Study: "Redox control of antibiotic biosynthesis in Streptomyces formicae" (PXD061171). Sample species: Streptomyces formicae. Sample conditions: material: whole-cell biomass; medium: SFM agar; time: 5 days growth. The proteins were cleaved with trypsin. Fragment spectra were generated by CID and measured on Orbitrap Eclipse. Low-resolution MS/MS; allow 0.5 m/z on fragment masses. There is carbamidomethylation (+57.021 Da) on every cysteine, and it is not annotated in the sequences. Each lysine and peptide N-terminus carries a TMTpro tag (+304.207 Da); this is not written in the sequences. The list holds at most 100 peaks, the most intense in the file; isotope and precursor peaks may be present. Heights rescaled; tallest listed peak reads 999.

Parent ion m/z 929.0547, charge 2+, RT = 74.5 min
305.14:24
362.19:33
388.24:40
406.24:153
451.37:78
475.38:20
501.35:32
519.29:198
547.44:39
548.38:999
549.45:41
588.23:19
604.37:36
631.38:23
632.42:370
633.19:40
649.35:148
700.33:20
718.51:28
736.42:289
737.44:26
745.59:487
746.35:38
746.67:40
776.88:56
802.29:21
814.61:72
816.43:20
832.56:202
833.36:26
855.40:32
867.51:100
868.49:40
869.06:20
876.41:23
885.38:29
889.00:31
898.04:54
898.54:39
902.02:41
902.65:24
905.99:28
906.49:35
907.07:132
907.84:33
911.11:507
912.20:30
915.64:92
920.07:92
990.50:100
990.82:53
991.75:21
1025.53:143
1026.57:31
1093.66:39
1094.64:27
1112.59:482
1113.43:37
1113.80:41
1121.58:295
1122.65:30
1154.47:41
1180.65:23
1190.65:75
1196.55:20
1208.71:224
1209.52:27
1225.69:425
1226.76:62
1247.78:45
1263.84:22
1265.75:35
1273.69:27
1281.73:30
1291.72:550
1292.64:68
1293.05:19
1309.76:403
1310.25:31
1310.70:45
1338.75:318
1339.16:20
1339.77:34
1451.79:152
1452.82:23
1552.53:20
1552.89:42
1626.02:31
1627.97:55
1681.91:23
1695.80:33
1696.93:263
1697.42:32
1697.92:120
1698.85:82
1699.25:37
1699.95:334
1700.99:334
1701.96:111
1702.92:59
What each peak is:
451.37 → y1
548.38 → y2
649.35 → y3
736.42 → y4
867.51 → y5
1025.53 → y7
1112.59 → y8
1225.69 → y9
1338.75 → y10
1451.79 → y11
406.24 → b1
519.29 → b2
632.42 → b3
745.59 → b4
832.56 → b5
990.50 → b7
1121.58 → b8
1208.71 → b9
1309.76 → b10
631.38 → y3-H2O
718.51 → y4-H2O
906.49 → y6-H2O
501.35 → b2-H2O
814.61 → b5-H2O
915.64 → b6-H2O
1190.65 → b9-H2O
1291.72 → b10-H2O
1093.66 → a8
1180.65 → a9
1281.73 → a10
920.07 → prec-H2O++
549.45 → y2 isotope
737.44 → y4 isotope
833.36 → b5 isotope
868.49 → y5 isotope
1026.57 → y7 isotope
1113.43 → y8 isotope
1122.65 → b8 isotope
1209.52 → b9 isotope
1226.76 → y9 isotope
1292.64 → b10-H2O isotope
1452.82 → y11 isotope
Peptide: TIILSTGMSTPK - 0.99
PTMs: only the fixed ones
Formula: C70[13C]14H147N15[15N]4O24S
Theoretical neutral mass: 1856.0938 Da
Precursor error: +0.6 ppm
Cleavages seen: 10 of 11
From protein: N-acetylneuraminate synthase (KY5_4998, A0A291QES1)
Position in protein: 159-170
Residues the ladder does not order: T6-G7